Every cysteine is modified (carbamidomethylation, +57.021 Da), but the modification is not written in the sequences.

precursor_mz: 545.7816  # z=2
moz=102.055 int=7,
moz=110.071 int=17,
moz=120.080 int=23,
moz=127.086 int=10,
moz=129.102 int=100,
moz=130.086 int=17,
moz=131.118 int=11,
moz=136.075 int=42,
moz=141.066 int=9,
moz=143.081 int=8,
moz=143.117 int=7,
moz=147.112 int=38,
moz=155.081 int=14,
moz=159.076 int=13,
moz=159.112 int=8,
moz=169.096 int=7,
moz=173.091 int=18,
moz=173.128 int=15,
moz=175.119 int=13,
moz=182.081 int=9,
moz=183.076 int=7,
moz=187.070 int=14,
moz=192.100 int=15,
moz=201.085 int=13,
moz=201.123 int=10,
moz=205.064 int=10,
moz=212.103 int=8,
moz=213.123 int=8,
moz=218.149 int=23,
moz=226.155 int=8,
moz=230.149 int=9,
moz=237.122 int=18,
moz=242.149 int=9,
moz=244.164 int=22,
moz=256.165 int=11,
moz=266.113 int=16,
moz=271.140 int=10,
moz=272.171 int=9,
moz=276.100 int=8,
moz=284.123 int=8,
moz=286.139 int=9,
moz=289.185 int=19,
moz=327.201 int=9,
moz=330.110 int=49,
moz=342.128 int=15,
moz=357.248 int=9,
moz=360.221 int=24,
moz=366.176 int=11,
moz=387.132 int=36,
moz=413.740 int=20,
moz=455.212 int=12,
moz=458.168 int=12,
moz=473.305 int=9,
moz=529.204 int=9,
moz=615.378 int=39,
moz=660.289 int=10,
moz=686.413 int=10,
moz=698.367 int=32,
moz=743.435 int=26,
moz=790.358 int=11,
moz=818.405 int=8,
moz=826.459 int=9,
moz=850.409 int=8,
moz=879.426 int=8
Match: EAM[+15.9949]GAAAIAAAK
Chance of being right: 0.99
Chemical formula: C45H79N13O16S
Cleavages seen: 9 of 11
Annotation:
  147.112 y1
  218.149 y2
  289.185 y3
  360.221 y4
  473.305 y5
  615.378 y7
  686.413 y8
  743.435 y9
  201.085 b2
  129.102 y1-H2O
  130.086 y1-NH3
  201.123 y2-NH3
  183.076 b2-H2O
  284.123 b3-CH4SO
  330.110 b3-H2O
  387.132 b4-H2O
  458.168 b5-H2O
  529.204 b6-H2O
  102.055 a1
  173.091 a2
  256.165 AAI internal
  271.140 GAAA internal
  276.100 AM[+15.9949]G internal
  327.201 AAAI internal

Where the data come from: Proteins were cut into peptides with trypsin. The instrument in this experiment was Q Exactive; ions were fragmented by HCD.